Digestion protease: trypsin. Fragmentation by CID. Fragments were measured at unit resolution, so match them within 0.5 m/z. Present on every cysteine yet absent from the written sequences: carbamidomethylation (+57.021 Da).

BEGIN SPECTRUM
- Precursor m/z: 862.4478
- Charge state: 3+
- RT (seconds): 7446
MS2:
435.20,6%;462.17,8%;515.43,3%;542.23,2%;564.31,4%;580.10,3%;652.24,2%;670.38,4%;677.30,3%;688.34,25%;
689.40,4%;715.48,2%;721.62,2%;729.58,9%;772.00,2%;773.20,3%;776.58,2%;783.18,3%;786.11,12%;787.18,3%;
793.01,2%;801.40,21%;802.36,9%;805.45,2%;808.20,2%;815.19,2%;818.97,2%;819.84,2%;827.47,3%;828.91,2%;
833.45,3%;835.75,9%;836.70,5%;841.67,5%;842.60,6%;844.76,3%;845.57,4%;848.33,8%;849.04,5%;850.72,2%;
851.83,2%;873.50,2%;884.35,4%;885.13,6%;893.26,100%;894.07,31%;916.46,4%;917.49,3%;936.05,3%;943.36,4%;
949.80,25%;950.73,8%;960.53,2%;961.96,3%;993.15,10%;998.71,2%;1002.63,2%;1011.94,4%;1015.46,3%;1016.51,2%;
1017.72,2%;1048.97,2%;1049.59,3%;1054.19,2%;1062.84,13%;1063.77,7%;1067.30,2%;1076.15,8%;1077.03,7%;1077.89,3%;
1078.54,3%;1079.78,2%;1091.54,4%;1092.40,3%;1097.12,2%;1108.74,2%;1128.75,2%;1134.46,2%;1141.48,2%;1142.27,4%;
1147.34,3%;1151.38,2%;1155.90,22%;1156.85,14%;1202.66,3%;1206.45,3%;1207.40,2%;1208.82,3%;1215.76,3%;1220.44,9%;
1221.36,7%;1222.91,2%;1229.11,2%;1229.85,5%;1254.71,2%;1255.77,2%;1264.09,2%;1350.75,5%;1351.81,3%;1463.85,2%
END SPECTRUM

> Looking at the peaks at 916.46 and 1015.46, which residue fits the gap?
The gap comes to 99.00. The residue that fits is valine (V), residue mass 99.07.

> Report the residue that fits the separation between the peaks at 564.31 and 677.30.
With a residue mass of 113.08, leucine or isoleucine (L/I) matches the gap of 112.99.

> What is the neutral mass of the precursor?
Subtract 1.00728 from the m/z and multiply the result by 3: 2584.322 Da.

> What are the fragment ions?
435.20: b3; 462.17: y4; 564.31: b4; 670.38: y6-H2O; 677.30: b5; 688.34: y6; 689.40: y6 iso1; 729.58: b11^2+; 786.11: b12^2+; 801.40: y7; 802.36: y7 iso1; 835.75: b13^2+; 873.50: b7; 893.26: b14^2+; 916.46: y8; 917.49: y8 iso1; 949.80: b15^2+; 1015.46: y9; 1016.51: y9 iso1; 1062.84: b17^2+; 1076.15: y18^2+; 1155.90: b19^2+; 1220.44: b20^2+

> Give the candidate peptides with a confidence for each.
{"RYDELPVRELWLVDIPEGEEK": "99%"}

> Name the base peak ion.
The peak at m/z 893.26 comes from b14^2+, that is, the first 14 residues (RYDELPVRELWLVD), charge 2+.

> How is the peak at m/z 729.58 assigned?
m/z: 729.58 | Ion: b11^2+ | Description: the first 11 residues (RYDELPVRELW), charge 2+

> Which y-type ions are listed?
y4, y6, y7, y8, y9 and y18.

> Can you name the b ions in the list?
b3, b4, b5, b7, b11, b12, b13, b14, b15, b17, b19 and b20.